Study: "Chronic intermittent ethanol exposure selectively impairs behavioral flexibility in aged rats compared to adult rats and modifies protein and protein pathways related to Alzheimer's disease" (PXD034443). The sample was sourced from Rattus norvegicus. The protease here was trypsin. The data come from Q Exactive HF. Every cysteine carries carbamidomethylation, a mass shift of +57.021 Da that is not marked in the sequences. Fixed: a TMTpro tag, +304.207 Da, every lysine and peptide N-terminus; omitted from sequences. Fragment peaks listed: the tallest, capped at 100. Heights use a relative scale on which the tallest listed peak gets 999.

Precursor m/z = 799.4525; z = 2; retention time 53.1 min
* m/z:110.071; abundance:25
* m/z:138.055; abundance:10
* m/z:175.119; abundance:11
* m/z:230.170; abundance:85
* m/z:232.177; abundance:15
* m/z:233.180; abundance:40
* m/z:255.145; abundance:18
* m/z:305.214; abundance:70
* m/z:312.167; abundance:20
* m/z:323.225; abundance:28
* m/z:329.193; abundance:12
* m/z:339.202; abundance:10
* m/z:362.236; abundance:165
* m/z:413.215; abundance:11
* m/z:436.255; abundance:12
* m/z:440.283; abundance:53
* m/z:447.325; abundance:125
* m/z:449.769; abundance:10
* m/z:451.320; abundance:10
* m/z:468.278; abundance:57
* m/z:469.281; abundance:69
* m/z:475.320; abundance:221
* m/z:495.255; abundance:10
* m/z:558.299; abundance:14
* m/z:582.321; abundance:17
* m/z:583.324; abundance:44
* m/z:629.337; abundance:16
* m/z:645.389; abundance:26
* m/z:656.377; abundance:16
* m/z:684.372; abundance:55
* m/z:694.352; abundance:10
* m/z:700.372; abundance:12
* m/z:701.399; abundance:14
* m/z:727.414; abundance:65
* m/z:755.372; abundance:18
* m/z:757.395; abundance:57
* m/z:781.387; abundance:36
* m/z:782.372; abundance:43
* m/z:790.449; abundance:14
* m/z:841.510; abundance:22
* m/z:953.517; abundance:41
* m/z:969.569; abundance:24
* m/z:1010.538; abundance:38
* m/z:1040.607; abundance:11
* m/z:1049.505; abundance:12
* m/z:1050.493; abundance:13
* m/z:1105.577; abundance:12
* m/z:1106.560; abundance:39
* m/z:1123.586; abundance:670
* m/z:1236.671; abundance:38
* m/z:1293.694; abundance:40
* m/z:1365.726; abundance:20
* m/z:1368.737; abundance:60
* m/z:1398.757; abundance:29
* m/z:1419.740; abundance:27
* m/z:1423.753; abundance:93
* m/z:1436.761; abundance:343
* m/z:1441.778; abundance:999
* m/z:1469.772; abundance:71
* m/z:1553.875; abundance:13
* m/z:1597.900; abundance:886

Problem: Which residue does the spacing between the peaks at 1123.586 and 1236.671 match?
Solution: The difference is 113.085, which corresponds to leucine or isoleucine (L/I), residue mass 113.084.

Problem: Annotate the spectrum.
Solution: precursor (1597.900); y13 (1123.586); b2 (475.320); b1 (362.236); a2 (447.325); intact tag (305.214); y9 (757.395); y11 (953.517); y13-NH3 (1106.560); y12 (1010.538); y14 (1236.671); b4 (645.389); b8 (969.569); b6 (841.510); y3-NH3 (312.167); y2-NH3 (255.145); y7 (629.337); precursor-H2O 2+ (790.449); y6 (558.299); y8 (700.372); y13-H2O (1105.577); y3 (329.193); y4-NH3 (413.215); b9 (1040.607); y1 (175.119); int. P(ox)GPVGA (495.255)

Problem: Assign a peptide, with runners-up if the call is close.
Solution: GIP(ox)GPVGAAGATGPR
How sure: 90%

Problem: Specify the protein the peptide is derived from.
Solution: Collagen alpha-2(I) chain (Col1a2, P02466), residues 334 to 348.

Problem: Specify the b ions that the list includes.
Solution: b1, b2, b4, b6, b8 and b9.